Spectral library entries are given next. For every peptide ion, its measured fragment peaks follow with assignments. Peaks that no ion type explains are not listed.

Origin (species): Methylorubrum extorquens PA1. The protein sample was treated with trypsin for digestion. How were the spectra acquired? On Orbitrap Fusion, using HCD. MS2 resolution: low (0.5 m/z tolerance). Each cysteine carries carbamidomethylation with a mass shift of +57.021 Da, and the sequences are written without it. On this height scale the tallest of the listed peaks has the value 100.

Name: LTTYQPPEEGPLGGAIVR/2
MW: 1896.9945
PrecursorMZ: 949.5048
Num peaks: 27
136.21 3 Y immonium
175.15 4 y1
197.22 2 b2-H2O
215.24 3 b2
298.15 17 b3-H2O
316.26 5 b3
387.45 2 y3
461.25 9 b4-H2O
479.27 4 b4
554.33 6 y6-H2O
572.33 11 y6
579.39 4 a5
597.91 9 y12^2
607.25 12 b5
646.44 100 y13^2
701.39 19 y14-H2O^2
704.45 2 b6
782.59 3 y8
839.68 10 y9
968.65 9 y10
1097.77 3 y11
1194.75 13 y12
1195.82 3 y12 13C
1273.85 2 y13-H2O
1291.79 50 y13
1292.84 16 y13 13C
1419.72 4 y14
Probability: 0.99